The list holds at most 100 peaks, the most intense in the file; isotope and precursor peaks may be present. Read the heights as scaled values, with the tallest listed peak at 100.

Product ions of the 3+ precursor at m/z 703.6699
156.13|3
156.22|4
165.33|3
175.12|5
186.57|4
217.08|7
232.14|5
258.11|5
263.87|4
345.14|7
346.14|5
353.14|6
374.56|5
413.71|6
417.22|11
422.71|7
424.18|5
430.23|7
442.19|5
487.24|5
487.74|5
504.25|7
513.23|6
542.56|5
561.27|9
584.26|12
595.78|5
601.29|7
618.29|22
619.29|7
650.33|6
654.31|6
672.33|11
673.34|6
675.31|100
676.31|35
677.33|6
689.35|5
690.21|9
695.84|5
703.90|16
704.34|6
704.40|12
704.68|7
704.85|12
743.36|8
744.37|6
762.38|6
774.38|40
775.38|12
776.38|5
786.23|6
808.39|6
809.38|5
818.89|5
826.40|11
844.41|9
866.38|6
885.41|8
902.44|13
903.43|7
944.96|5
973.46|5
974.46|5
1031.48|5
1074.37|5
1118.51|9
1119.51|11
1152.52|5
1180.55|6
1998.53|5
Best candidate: (+57.02)-QTTAAAAATFSEQVGGGSGGAGR
Est. probability: 60%
Precursor neutral mass: 2107.988 Da
Peak assignments: {"175.12": "y1", "217.08": "internal-SE", "232.14": "y2", "258.11": "internal-EQ", "345.14": "internal-SEQ", "417.22": "y5", "442.19": "b4-NH3", "504.25": "y6", "513.23": "b5-NH3", "561.27": "y7", "584.26": "b6-NH3", "601.29": "b6", "618.29": "y8", "619.29": "y8 13C", "654.31": "b7-H2O", "672.33": "b7", "675.31": "y9", "676.31": "y9 13C", "743.36": "b8", "744.37": "b8 13C", "774.38": "y10", "775.38": "y10 13C", "776.38": "y10 13C2", "826.40": "b9-H2O", "844.41": "b9", "885.41": "y11-NH3", "902.44": "y11", "903.43": "y11 13C", "1031.48": "y12", "1118.51": "y13", "1119.51": "y13 13C"}

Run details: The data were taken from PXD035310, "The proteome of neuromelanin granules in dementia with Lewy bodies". The material is from Homo sapiens. Peptides were produced with trypsin as the protease. Instrument: Orbitrap Fusion Lumos; fragmentation: HCD.